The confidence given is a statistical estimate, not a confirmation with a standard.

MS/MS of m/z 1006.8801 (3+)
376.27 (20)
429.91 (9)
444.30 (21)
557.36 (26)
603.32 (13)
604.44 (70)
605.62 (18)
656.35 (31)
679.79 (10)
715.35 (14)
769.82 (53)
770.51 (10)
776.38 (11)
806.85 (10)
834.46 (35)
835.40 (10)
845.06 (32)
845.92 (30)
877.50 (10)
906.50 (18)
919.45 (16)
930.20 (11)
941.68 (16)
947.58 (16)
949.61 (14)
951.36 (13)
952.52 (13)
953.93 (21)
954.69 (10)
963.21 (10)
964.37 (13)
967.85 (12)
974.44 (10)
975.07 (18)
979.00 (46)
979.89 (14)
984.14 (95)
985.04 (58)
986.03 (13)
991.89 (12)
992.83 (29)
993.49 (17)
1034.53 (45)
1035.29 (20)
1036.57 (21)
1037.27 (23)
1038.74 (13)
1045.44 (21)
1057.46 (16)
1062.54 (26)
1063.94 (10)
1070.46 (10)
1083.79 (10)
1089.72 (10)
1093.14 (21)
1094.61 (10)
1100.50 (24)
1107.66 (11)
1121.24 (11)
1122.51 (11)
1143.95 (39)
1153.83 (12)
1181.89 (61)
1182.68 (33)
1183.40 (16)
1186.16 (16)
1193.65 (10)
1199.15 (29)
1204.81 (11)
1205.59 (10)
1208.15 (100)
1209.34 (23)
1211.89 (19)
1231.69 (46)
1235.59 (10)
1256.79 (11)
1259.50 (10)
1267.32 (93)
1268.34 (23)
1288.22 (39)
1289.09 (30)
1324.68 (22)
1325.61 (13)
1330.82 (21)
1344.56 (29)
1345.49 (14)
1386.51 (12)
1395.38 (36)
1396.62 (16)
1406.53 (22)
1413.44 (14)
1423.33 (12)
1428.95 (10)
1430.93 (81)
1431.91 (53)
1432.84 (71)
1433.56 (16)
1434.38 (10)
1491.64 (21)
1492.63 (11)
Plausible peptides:
  (+229.16)-TILVYSRPPC(+125.05)QPQFSLTEPMK(+229.16) 99%
Mods: a TMT 6/10/11-plex tag on the N-terminus, N-ethylmaleimide on C10 and a TMT 6/10/11-plex tag on K21; Molecular formula: C132[13C]8H222N30[15N]2O37S2; Precursor error: +2.0 ppm; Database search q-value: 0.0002; Organism: Mus musculus; Order not shown by the fragments: T1-I2, P8-Q11, P12-Q13, P19-M20
Ions assigned: 376.27 (y1), 604.44 (y3), 834.46 (y5), 947.58 (y6), 1034.53 (y7), 979.00 (y14 2+), 1100.50 (y16 2+), 1231.69 (y18 2+), 1288.22 (y19 2+), 444.30 (b2), 557.36 (b3), 656.35 (b4), 906.50 (b6), 1062.54 (b7), 806.85 (b11 2+), 919.45 (b13 2+), 1036.57 (b15 2+), 1093.14 (b16 2+), 1143.95 (b17 2+), 1208.15 (b18 2+), 984.14 (b14-H2O 2+), 1181.89 (y8 or y17 2+), 1256.79 (b9 or b19 2+), 605.62 (y3 iso1), 835.40 (y5 iso1)

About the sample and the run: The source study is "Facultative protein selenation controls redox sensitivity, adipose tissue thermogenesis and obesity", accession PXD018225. Source organism: Mus musculus. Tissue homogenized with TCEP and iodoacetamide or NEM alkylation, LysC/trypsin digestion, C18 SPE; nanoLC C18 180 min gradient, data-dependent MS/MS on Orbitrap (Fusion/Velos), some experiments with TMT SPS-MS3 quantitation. The protein sample was treated with trypsin for digestion. MS instrument: LTQ Orbitrap Velos | fragmentation: CID. MS2 resolution: low (0.5 m/z tolerance).